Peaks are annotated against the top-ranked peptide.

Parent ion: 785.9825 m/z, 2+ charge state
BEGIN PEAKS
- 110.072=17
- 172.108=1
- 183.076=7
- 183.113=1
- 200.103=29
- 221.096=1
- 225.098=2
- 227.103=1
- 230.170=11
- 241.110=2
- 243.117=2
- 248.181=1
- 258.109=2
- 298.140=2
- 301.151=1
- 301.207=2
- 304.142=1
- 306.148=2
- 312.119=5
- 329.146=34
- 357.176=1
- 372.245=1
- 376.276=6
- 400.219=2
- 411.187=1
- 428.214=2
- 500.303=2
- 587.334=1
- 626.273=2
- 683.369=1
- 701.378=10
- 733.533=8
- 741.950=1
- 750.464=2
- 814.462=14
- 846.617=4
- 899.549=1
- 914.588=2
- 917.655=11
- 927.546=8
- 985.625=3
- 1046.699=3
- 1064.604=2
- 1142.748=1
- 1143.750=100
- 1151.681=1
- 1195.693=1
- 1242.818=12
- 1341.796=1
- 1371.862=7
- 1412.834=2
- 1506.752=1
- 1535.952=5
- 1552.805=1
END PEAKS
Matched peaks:
172.108	a2
183.076	b2-NH3
200.103	b2
227.103	internal PE
230.170	whole tag
258.109	internal QE
298.140	internal PEA
301.151	a3
312.119	b3-NH3
329.146	b3
357.176	internal QEV
376.276	y1
400.219	a4
411.187	b4-NH3
428.214	b4
733.533	y2
741.950	y9-NH3²⁺
750.464	y9²⁺
846.617	y3
917.655	y4
1046.699	y5
1143.750	y6
1195.693	b9
1242.818	y7
1371.862	y8
What it could be:
1. AQEVPEAIK[TMT6plex]K[TMT6plex]: 99%
Monoisotopic mass: 1569.9496 Da; Precursor error: +0.5 ppm; Matched intensity: 74%; Organism: Staphylococcus aureus; Measured neutral mass: 1569.950 Da

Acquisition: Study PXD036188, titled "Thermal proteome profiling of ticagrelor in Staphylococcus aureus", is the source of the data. This one is from Staphylococcus aureus. Recorded for this sample: tmt mix: ticagrelor doses and temperatures (2D thermal proteome profiling). The protease used was trypsin. Acquisition was done on Q Exactive.